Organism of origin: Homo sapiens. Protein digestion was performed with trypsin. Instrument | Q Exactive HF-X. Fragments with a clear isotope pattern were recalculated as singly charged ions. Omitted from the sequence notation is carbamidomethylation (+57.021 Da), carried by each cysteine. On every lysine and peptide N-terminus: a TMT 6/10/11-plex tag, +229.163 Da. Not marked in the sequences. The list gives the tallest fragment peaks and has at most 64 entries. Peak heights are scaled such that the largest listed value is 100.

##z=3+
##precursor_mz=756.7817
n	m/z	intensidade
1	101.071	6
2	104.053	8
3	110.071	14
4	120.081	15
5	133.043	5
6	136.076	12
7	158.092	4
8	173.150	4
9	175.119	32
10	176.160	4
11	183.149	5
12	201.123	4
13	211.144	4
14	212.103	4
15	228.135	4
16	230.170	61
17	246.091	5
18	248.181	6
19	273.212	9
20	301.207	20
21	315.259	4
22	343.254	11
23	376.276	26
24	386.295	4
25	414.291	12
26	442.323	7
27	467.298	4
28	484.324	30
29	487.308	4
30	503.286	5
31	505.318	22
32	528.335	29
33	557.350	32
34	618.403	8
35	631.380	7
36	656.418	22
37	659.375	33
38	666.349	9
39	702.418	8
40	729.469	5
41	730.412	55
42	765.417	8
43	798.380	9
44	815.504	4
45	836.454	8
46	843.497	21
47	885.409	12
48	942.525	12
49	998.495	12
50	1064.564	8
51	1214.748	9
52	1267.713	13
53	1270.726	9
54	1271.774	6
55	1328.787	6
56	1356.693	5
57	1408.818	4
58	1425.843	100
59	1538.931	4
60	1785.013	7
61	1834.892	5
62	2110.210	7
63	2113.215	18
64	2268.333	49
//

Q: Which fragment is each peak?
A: 175.119: y(1) +R, 484.324: y(4) +PLV, 1214.748: y(8), 1271.774: y(9) +G, 1328.787: y(10) +G, 1425.843: y(11) +P, 1538.931: y(12) +I, 301.207: b(1) +A, 414.291: b(2) +L, 528.335: b(3) +N, 659.375: b(4) +M, 730.412: b(5) +A, 843.497: b(6) +I, 1785.013: b(13), 158.092: y(1)-NH3, 467.298: y(4)-NH3, 1408.818: y(11)-NH3, 273.212: a(1), 386.295: a(2), 631.380: a(4), 702.418: a(5), 815.504: a(6), 2268.333: prec, 183.149: internal IP-CO, 211.144: internal IP, 212.103: internal PGG, 228.135: internal LN, 246.091: internal NM, 104.053: imm M, 120.081: imm F, 230.170: whole tag

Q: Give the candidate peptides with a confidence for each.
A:
* ALNMAIPGGPKFEPLVR [99%]

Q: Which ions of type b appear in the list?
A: b1, b2, b3, b4, b5, b6 and b13.